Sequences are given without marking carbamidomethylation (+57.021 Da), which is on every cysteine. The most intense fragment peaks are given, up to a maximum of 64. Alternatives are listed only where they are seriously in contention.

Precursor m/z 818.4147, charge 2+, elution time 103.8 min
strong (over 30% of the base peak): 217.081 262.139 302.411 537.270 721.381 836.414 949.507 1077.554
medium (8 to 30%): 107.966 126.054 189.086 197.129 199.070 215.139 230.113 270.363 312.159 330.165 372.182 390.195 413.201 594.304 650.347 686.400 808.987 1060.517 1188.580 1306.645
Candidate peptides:
- SELTQQLN(deam)ALFQDK, probability 99%
Modified residues: deamidation on N8
Calculated mass: 1634.8152 Da
Intensity explained: 85%
Cleavages seen: 10 of 13
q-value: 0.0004
Source protein: Apolipoprotein A-IV (APOA4, P06727)
Position in protein: 52-65
Marked peaks: {"b2": 217.081, "y4": 537.270, "y8": 949.507, "y7": 836.414, "y9": 1077.554, "y6": 721.381, "y2": 262.139, "b3": 330.165, "y11": 1306.645, "y9-NH3": 1060.517, "y3": 390.195, "b4-H2O": 413.201, "TQ internal": 230.113, "y3-H2O": 372.182, "a2": 189.086, "y10-NH3": 1188.580, "y10-H2O++": 594.304, "LT internal": 215.139, "y5": 650.347, "b2-H2O": 199.070, "b3-H2O": 312.159, "LT-H2O internal": 197.129}

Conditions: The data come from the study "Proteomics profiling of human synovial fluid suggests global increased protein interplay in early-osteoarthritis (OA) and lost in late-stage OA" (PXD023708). The biological material was derived from Homo sapiens. Conditions of this sample: material: synovial fluid; clinical group: knee osteoarthritis. Digestion: trypsin. The instrument in this experiment was Q Exactive HF-X; ions were fragmented by HCD.